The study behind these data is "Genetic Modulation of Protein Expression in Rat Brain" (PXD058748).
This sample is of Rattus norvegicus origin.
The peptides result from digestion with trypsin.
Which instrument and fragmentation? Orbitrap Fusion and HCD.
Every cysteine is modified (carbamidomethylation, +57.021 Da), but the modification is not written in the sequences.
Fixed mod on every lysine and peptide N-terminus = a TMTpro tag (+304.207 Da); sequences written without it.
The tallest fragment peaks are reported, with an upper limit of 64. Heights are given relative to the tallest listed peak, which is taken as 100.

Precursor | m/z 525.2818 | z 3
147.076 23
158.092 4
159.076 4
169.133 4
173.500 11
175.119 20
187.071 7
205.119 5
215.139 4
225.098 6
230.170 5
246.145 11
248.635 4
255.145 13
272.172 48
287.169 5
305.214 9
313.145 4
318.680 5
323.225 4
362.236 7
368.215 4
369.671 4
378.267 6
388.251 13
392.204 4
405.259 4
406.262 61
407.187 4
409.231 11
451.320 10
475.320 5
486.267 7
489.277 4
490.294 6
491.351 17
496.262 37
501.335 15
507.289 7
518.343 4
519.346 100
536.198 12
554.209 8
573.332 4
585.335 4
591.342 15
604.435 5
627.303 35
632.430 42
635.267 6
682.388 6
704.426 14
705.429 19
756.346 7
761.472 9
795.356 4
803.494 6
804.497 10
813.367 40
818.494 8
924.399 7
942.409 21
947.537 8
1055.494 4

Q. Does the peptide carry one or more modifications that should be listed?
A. No modifications to list.

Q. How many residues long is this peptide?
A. 11 amino acid residues.

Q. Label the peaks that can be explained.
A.
  175.119 y(1) +R
  272.172 y(2) +P
  409.231 y(3) +H
  205.119 y(3)++
  496.262 y(4) +S
  248.635 y(4)++
  627.303 y(5) +M
  756.346 y(6) +E
  813.367 y(7) +G
  407.187 y(7)++
  942.409 y(8) +E
  1055.494 y(9) +L
  406.262 b(1) +T
  519.346 b(2) +L
  632.430 b(3) +L
  761.472 b(4) +E
  818.494 b(5) +G
  947.537 b(6) +E
  158.092 y(1)-NH3
  255.145 y(2)-NH3
  392.204 y(3)-NH3
  369.671 y(6)-H2O++
  795.356 y(7)-H2O
  924.399 y(8)-H2O
  501.335 b(2)-H2O
  378.267 a(1)
  491.351 a(2)
  604.435 a(3)
  159.076 internal EG-CO
  187.071 internal EG
  225.098 internal SH
  305.214 tag ion

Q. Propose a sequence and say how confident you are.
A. TLLEGEMSHPR [99%]

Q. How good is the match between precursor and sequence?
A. Error in ppm: -1.2 (calculated m/z 525.2824).

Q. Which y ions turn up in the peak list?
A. y1, y2, y3, y4, y5, y6, y7, y8 and y9.

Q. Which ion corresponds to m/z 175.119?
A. Ion y(1) is the peak at m/z 175.119: the last residue (R), charge 1+.